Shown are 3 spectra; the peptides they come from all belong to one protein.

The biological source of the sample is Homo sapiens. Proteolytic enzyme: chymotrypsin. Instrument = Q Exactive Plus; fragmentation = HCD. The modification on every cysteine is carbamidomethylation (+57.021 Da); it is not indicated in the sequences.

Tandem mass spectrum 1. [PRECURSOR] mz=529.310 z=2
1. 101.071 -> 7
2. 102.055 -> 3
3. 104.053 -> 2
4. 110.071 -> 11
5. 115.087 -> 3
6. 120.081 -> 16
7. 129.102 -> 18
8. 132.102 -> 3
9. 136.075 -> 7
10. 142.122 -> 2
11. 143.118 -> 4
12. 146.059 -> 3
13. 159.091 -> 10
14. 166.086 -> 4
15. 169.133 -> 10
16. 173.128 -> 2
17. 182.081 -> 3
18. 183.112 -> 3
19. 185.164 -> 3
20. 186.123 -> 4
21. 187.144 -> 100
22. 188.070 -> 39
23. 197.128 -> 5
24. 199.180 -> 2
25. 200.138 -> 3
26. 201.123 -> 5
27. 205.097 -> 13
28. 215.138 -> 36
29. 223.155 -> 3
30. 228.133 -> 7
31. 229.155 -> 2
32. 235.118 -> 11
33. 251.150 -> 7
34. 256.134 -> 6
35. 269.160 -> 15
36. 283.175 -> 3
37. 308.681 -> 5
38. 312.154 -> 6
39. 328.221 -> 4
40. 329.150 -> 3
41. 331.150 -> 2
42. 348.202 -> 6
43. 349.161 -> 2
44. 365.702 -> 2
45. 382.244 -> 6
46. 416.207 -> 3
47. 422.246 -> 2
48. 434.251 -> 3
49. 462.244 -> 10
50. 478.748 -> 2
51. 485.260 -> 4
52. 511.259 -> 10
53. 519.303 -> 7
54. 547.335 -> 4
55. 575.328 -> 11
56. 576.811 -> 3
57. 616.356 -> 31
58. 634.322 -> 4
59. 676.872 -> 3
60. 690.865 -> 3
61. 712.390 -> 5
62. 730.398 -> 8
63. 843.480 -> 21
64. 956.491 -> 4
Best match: TILNPHIHL
Posterior probability: 0.99
Fragment annotation: 110.071 [Imm-H], 132.102 [y1], 187.144 [a2], 197.128 [b2-H2O], 200.138 [internal-LN-CO], 215.138 [b2], 228.133 [internal-LN], 235.118 [internal-PH], 251.150 [y2-H2O], 269.160 [y2], 308.681 [y5(2+)], 328.221 [b3], 348.202 [internal-PHI], 349.161 [internal-NPH], 365.702 [y6(2+)], 382.244 [y3], 422.246 [y7(2+)], 462.244 [internal-LNPH], 485.260 [internal-PHIH], 519.303 [y4], 616.356 [y5], 730.398 [y6], 843.480 [y7]

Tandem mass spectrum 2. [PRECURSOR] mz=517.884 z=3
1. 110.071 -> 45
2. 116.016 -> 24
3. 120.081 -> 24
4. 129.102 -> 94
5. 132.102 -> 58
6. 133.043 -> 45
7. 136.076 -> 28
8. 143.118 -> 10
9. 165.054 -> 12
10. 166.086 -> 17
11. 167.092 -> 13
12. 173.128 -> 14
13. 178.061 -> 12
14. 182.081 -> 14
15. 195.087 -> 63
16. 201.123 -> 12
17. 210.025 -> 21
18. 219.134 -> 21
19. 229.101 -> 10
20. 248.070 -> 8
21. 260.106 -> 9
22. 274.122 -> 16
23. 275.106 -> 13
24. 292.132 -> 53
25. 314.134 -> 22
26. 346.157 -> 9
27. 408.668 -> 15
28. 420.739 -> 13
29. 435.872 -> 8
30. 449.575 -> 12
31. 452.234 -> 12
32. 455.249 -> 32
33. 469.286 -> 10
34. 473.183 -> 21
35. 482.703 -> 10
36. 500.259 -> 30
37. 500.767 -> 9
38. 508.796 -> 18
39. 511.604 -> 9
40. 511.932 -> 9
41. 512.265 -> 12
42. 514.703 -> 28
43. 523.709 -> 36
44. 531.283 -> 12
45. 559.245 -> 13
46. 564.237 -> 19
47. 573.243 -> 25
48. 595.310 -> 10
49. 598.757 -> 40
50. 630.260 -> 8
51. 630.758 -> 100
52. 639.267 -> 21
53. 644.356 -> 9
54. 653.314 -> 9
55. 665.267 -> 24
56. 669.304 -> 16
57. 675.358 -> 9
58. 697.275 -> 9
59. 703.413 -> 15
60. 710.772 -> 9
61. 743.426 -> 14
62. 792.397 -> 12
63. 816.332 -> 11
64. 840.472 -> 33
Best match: SCM(ox)HRQETVDCL
Posterior probability: 0.98
Fragment annotation: 110.071 [Imm-H], 132.102 [y1], 133.043 [Imm-C(cam)], 248.070 [b2], 274.122 [y2-H2O], 292.132 [y2], 408.668 [b6(2+)], 473.183 [b7(2+)], 514.703 [b8-H2O(2+)], 523.709 [b8(2+)], 564.237 [b9-H2O(2+)], 573.243 [b9(2+)], 630.758 [b10(2+)], 710.772 [b11(2+)]

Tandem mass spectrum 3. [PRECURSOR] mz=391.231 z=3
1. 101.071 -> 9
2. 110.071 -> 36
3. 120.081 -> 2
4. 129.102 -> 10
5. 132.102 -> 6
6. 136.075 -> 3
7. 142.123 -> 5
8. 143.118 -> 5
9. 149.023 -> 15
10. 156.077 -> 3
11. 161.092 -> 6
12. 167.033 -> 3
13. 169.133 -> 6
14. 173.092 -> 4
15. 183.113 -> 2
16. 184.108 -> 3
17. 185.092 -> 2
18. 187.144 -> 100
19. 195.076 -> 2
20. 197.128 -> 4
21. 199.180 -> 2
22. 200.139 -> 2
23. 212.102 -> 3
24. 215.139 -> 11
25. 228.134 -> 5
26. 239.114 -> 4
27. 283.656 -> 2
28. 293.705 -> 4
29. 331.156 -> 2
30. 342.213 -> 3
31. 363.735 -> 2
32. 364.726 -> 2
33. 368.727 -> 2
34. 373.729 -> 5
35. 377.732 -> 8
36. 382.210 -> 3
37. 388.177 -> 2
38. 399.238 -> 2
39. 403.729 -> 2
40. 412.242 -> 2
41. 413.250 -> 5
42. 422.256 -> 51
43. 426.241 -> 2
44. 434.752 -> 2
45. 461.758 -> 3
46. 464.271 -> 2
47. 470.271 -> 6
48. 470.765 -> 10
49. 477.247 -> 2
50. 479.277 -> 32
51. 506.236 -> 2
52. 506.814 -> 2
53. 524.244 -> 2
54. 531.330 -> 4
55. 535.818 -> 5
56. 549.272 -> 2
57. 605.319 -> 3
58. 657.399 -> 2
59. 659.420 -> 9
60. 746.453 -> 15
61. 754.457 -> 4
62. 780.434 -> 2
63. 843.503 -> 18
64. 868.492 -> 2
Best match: TINPSKRITAA
Posterior probability: 0.99
Fragment annotation: 161.092 [y2], 173.092 [internal-TA], 184.108 [internal-NP-CO], 185.092 [internal-PS], 187.144 [a2], 197.128 [b2-H2O], 200.139 [internal-IN-CO], 212.102 [internal-NP], 215.139 [b2], 228.134 [internal-IN], 364.726 [y7-H2O(2+)], 373.729 [y7(2+)], 399.238 [b7(2+)], 413.250 [y8-H2O(2+)], 422.256 [y8(2+)], 470.271 [y9-H2O(2+)], 470.765 [y9-NH3(2+)], 479.277 [y9(2+)], 531.330 [y5], 535.818 [y10(2+)], 659.420 [y6], 746.453 [y7], 780.434 [b7-NH3], 843.503 [y8]

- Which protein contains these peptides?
  Calcium/calmodulin-dependent protein kinase type II subunit alpha (CAMK2A, Q9UQM7).

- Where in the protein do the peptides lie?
  TINPSKRITAA (253-263), SCMHRQETVDCL (279-290), TILNPHIHL (413-421).

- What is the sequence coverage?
  7% of the sequence (32 out of 478 residues).